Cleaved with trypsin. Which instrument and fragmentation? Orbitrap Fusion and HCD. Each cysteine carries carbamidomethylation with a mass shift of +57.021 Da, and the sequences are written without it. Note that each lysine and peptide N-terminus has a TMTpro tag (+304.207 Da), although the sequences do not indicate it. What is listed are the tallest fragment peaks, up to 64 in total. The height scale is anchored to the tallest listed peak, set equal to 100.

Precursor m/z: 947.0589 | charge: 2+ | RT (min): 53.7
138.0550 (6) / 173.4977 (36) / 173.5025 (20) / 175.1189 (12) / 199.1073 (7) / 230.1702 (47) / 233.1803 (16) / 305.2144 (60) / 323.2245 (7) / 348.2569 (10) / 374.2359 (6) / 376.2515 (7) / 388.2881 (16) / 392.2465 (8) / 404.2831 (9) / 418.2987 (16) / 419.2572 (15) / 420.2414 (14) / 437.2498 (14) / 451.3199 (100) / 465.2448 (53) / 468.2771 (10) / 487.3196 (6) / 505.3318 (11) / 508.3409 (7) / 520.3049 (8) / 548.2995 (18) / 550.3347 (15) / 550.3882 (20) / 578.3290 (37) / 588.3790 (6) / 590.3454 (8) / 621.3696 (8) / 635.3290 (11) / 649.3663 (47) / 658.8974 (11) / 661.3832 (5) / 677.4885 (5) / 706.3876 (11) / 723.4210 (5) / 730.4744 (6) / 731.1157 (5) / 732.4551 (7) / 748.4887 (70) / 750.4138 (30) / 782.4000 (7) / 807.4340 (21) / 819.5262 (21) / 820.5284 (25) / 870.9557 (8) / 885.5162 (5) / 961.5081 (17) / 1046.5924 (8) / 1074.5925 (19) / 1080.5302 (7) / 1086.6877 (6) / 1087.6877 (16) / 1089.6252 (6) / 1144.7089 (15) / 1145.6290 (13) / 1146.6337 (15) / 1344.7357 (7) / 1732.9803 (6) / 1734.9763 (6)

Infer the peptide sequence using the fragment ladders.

Since the precursor at m/z 947.0589 has charge 2+, its neutral mass is 1892.103 Da.

y ladder as read from the C-terminus, with water plus a proton (19.018) as the base:
y1 451.3199: +432.3021 = K(+304.21)
y2 550.3882: +99.0683 = V
y4 748.4887: +198.1005 = a gap consistent with P + T
y5 819.5262: +71.0375 = A
y(n) 1086.6877: +267.1615 = a gap that this step does not resolve
Subtracting the last y ion from MH+: 806.42 = a gap that this step does not resolve

b ions: N-terminus first, starting mass one proton (1.007):
b1 465.2448: +464.2375 = C(+57.02) with the terminal +304.21
b2 578.3290: +113.0842 = L/I
b3 649.3663: +71.0373 = A
b4 750.4138: +101.0475 = T
b5 807.4340: +57.0202 = G
b7 961.5081: +154.0741 = a gap consistent with G + P
b8 1074.5925: +113.0844 = L/I
b9 1145.6290: +71.0365 = A

These singly charged ions give only part of the sequence: CLATG[154.0741]LA[198.1005]VK. Any L could be I.

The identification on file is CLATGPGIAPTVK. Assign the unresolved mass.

The gap of 154.0741 is PG, calculated 154.074.
The gap of 198.1005 is PT, calculated 198.100.
The whole peptide comes to 1892.105 Da, against 1892.103 measured.

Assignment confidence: secure
Labelled peaks:
int. PT: 199.1073
cleaved tag: 305.2144
a(1): 437.2498
y(1): 451.3199
b(1): 465.2448
a(2): 550.3347
y(2): 550.3882
b(2): 578.3290
a(3): 621.3696
b(3): 649.3663
y(4)-H2O: 730.4744
y(4): 748.4887
b(4): 750.4138
b(5): 807.4340
y(5): 819.5262
b(7): 961.5081
a(8): 1046.5924
b(8): 1074.5925
y(8): 1086.6877
b(9): 1145.6290
b(9)+i: 1146.6337